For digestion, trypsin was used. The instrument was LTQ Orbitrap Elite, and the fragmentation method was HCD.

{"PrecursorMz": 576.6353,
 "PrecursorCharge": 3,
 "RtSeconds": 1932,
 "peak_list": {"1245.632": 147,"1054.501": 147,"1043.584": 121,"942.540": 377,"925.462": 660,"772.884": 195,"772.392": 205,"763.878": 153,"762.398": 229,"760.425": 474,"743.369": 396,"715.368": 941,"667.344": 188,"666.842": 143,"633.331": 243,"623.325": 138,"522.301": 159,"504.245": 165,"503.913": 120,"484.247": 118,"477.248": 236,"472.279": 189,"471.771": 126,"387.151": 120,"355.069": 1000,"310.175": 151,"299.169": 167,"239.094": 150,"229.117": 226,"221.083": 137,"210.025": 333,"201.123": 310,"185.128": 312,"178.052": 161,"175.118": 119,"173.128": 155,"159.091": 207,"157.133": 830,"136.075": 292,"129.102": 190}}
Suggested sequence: AINPSSDTPTHALLYK [0.90]
Calculated monoisotopic mass: 1726.8890 Da | Precursor mass error: -2.8 ppm | Share of listed intensity explained: 47% | Stretches of unproven order: A1-I2, S6-D7, P9-L14, Y15-K16
What each peak is: 715.368 (y13^2+); 157.133 (a2); 942.540 (y8); 185.128 (b2); 136.075 (imm(Y)); 477.248 (y13^3+); 772.392 (y14^2+); 129.102 (y1-H2O); 667.344 (y12^2+ isotope); 299.169 (b3); 522.301 (y9^2+); 763.878 (y14-NH3^2+); 310.175 (y2); 1245.632 (y11); 666.842 (y12^2+); 623.325 (y11^2+); 471.771 (y8^2+); 1043.584 (y9); 387.151 (int PSSD)